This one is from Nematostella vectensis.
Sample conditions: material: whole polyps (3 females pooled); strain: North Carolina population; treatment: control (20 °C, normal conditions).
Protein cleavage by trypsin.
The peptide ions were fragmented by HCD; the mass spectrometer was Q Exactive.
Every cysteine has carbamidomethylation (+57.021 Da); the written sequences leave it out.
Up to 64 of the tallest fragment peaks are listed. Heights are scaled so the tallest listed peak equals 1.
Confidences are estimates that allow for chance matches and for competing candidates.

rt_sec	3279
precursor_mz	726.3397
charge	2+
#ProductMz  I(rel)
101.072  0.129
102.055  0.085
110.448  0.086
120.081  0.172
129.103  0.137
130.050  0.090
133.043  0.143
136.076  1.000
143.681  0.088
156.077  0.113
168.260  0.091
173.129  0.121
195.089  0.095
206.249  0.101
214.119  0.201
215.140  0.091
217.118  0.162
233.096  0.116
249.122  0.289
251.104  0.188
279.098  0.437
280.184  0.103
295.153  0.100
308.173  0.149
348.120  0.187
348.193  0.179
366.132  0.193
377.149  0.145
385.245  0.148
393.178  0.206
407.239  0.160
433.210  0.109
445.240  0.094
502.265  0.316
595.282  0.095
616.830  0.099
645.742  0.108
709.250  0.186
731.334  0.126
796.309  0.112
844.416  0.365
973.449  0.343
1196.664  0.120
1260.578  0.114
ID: YDSLEINDGPNSK
Match probability: 99%
Competing matches: none
Mods: none; Calculated mass: 1450.6576 Da; Precursor mass error: +5.0 ppm; Cleavages seen: 8 of 12; Organism: Nematostella vectensis; Residues the ladder does not order: Y1-D2, N7-D8, N11-K13
Identified fragments: imm. E (102.055); y1-H2O (129.103); imm. Y (136.076); y2-NH3 (217.118); a2 (251.104); b2 (279.098); b3-H2O (348.120); y3 (348.193); b3 (366.132); y4 (445.240); y5 (502.265); y7 (731.334); y8 (844.416); y9 (973.449)